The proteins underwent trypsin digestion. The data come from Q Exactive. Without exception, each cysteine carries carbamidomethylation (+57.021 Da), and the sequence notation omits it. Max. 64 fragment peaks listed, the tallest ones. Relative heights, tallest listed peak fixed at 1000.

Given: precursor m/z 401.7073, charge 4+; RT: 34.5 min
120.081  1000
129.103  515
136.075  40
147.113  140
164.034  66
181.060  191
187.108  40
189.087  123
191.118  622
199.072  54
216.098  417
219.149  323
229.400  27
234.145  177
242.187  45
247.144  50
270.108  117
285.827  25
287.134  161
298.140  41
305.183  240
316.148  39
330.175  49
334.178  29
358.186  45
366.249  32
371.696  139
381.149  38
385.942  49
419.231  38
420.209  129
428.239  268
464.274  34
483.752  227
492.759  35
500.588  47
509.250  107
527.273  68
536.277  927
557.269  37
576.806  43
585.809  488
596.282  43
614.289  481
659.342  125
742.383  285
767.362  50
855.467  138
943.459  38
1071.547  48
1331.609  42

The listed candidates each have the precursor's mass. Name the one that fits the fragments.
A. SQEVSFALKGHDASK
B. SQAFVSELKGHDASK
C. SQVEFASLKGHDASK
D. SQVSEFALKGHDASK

It's B: SQAFVSELKGHDASK. Matched b and y ions stand at 12 for A, 18 for B, 12 for C and 12 for D.

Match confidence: firm, 99%
Ion assignments: y1 = 147.11, y2 = 234.15, y3 = 305.18, y4 = 420.21, y5 = 557.27, y6 = 614.29, y7 = 742.38, y7 2+ = 371.70, y8 = 855.47, y8 2+ = 428.24, y8 3+ = 285.83, y9 2+ = 492.76, y10 = 1071.55, y10 2+ = 536.28, y11 2+ = 585.81, y12 2+ = 659.34, y12 4+ = 330.18, b2 = 216.10, b3 = 287.13, y1-H2O = 129.10, y6-H2O = 596.28, y8-H2O 2+ = 419.23, y9-H2O 2+ = 483.75, y10-H2O 2+ = 527.27, y11-H2O 2+ = 576.81, b2-NH3 = 199.07, b3-NH3 = 270.11, VS internal = 187.11, FV-CO internal = 219.15, LK internal = 242.19, FV internal = 247.14, VSE-H2O internal = 298.14, VSE internal = 316.15, FVS internal = 334.18, GHDA internal = 381.15, Imm-F = 120.08